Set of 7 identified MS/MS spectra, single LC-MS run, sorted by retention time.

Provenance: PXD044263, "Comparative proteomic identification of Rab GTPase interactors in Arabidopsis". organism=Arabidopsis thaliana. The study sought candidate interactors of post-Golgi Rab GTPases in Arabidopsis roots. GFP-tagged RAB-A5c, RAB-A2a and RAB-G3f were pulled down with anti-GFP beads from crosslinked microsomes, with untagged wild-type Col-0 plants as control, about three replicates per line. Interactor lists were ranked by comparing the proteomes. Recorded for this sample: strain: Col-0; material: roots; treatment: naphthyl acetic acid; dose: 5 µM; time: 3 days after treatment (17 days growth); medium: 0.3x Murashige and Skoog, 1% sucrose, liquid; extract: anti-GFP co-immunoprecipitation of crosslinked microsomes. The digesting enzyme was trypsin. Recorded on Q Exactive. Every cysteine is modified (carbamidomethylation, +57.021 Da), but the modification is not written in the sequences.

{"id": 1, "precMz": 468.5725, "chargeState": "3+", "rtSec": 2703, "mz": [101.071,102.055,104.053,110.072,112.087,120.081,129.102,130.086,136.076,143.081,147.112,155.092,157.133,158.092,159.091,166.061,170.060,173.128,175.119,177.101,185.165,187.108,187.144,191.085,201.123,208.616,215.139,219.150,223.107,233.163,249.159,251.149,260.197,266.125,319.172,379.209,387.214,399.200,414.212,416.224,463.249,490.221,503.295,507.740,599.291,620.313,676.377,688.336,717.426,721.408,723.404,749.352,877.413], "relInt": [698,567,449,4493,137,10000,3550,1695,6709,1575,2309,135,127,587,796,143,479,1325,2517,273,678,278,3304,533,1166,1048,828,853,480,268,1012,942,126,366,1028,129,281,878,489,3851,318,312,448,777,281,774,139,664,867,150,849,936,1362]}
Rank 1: IYLHQEGFPGSR
Confidence: 0.99
Modified residues: none
Bond coverage: 7 of 11
Fragment ions: imm. F 120.081; imm. Y 136.076; imm. H 110.072; y4 416.224; y1 175.119; y8 877.413; y4^2 208.616; y3 319.172; a2 249.159; internal LH 251.149; y7 749.352; y4-NH3 399.200; y9^2 507.740; y6 620.313; imm. Q 101.071; y1-NH3 158.092; imm. E 102.055; internal YLH 414.212; internal HQ 266.125; imm. R-NH3 112.087; internal LHQ 379.209

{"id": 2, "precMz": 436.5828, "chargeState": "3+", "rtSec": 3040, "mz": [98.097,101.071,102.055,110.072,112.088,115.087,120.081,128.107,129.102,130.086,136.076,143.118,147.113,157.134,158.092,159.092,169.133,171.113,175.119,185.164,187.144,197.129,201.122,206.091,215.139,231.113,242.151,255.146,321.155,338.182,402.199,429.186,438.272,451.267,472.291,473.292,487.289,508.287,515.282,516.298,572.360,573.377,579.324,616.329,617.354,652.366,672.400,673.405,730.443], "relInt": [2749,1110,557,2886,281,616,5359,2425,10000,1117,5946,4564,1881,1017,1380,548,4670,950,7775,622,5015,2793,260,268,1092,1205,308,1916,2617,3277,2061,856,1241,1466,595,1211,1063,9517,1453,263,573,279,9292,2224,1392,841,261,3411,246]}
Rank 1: TLKTDGIAGLYR
Confidence: 0.99
Modified residues: none
Bond coverage: 7 of 11
Fragment ions: y4 508.287; y5 579.324; y1 175.119; imm. Y 136.076; a2 187.144; internal GI-CO 143.118; y2 338.182; b2-H2O 197.129; y2-NH3 321.155; b6 616.329; internal KTDG 402.199; y3 451.267; y1-NH3 158.092; b2 215.139; internal GI 171.113; internal GIA 242.151; imm. R-NH3 112.088

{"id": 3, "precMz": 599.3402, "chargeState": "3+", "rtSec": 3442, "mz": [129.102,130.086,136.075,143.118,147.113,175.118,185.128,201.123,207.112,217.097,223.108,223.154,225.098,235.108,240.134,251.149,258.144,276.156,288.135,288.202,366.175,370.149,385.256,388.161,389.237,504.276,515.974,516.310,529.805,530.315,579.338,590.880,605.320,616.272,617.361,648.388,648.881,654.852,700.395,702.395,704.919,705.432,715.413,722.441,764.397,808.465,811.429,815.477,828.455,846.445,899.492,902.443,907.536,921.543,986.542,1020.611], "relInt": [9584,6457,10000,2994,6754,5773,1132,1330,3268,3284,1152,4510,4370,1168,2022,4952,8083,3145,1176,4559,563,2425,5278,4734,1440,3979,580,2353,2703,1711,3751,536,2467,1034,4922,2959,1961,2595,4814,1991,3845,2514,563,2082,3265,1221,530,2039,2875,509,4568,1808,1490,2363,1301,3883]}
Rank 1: YSHLDIAGRPVVVLEK
Confidence: 0.99
Modified residues: none
Bond coverage: 9 of 15
Fragment ions: imm. Y 136.075; y1-H2O 129.102; y2-H2O 258.144; y1 147.113; y1-NH3 130.086; b3 388.161; y13^2 704.919; y2 276.156; y12^2 648.388; b12^2 654.852; b11^2 605.320; b3-H2O 370.149; y3 389.237; y15-NH3^2 808.465; a2 223.108; b5 616.272; y14^3 515.974; internal HLD 366.175; y11^2 590.880

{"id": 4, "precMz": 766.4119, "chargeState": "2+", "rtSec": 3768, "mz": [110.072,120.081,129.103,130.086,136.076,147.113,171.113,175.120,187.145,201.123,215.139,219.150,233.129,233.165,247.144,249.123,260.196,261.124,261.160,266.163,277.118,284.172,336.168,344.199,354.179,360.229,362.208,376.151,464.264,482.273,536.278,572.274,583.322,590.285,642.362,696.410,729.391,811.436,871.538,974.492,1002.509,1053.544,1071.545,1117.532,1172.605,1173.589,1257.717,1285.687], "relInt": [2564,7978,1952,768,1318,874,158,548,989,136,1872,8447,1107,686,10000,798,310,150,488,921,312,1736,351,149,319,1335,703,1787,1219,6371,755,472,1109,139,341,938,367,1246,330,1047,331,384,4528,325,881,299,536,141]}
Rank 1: VFLTPYDLTPTHK
Confidence: 0.99
Modified residues: none
Bond coverage: 10 of 12
Fragment ions: b2 247.144; a2 219.150; imm. F 120.081; y4 482.273; y9 1071.545; imm. H 110.072; y1-H2O 129.103; internal LT 215.139; internal PYD 376.151; y2 284.172; b3 360.229; imm. Y 136.076; y7 811.436; y4-H2O 464.264; y5 583.322; internal PY-CO 233.129; y8 974.492; internal LT-CO 187.145; y6 696.410; y2-H2O 266.163; y10 1172.605; y1 147.113; y1-NH3 130.086; y9^2 536.278; internal FLT 362.208; internal FL-CO 233.165; internal FL 261.160; y9-H2O 1053.544; internal PTH 336.168; internal PY 261.124; internal FLT-H2O 344.199; y11 1285.687; internal PYDLT 590.285

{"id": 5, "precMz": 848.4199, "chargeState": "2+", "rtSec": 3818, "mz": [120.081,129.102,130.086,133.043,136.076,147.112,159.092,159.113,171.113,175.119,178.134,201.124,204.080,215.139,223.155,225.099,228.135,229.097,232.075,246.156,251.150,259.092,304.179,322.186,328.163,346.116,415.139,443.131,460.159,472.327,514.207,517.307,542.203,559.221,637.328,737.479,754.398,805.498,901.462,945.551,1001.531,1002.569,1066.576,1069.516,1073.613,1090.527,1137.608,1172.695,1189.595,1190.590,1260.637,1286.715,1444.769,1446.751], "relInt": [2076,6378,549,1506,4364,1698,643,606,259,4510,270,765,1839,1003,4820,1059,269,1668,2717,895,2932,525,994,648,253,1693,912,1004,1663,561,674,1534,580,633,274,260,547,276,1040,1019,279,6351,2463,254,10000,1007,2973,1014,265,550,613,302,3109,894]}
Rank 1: CANNVAGGM[Oxidation]SFVLLAR
Confidence: 0.99
Modified residues: oxidation on M9
Bond coverage: 9 of 15
Fragment ions: y11-CH4SO 1073.613; y10-CH4SO 1002.569; y1 175.119; y11 1137.608; b2 232.075; y10 1066.576; imm. F 120.081; a2 204.080; b3 346.116; b4 460.159; a1 133.043; y9-CH4SO 945.551; b4-NH3 443.131; y2 246.156; y14-H2O 1446.751; b5 559.221; b5-NH3 542.203; y4 472.327; y13-CH4SO 1286.715; y7 805.498; internal VAG 228.135; internal NNV 328.163

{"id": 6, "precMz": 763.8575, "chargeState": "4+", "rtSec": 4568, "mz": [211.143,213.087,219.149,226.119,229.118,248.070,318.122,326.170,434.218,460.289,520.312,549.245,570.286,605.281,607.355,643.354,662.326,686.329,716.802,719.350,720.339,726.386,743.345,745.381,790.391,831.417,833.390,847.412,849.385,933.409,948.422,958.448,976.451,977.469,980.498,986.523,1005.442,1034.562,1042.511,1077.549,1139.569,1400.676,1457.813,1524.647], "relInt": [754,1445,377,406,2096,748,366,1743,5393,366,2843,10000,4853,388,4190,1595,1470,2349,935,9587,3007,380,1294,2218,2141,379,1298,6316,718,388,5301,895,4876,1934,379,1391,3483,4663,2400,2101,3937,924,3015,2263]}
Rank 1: FDWRVEDGPSGYDKPDLVEGAGIDVCR
Confidence: 0.99
Modified residues: only the fixed ones
Bond coverage: 13 of 26
Fragment ions: y4 549.245; y6 719.350; y8 847.412; y3 434.218; b7 948.422; y9 976.451; b8 1005.442; b13 1524.647; y7 790.391; internal VE 229.118; internal PDL 326.170; y5 662.326; internal PD 213.087; b6 833.390; y13 1400.676; y9-H2O 958.448; b4 605.281; y2-NH3 318.122
Looks chimeric with: SVSCNVGKPINVGEQIFALTR (3+, m/z 763.74): y4 460.289; y5 607.355; y9 1034.562; y13 1457.813

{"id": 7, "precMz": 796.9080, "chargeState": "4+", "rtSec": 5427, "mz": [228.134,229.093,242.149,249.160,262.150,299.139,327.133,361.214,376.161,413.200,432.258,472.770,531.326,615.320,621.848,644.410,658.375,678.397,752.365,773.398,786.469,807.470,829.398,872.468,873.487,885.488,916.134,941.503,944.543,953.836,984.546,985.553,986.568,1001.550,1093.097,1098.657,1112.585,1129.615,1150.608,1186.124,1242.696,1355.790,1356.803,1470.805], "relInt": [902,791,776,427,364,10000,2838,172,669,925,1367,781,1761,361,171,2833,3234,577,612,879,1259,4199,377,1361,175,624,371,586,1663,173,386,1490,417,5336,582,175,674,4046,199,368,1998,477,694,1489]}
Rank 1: YYLNNFADGTKQDAIDLLQGHYIVAVSR
Confidence: 0.99
Modified residues: none
Bond coverage: 14 of 27
Fragment ions: a2 299.139; y9 1001.550; y7 807.470; y10 1129.615; b2 327.133; y6 644.410; y11 1242.696; y5 531.326; y8 944.543; y13 1470.805; y4 432.258; internal LN 228.134; internal NN 229.093; y8^2 472.770; internal LQ 242.149; y12 M+1 1356.803; y10-NH3 1112.585; internal NNF 376.161; y16^2 885.488; y12^2 678.397; y12 1355.790; y9-NH3 984.546; y2 262.150; y3 361.214; y11^2 621.848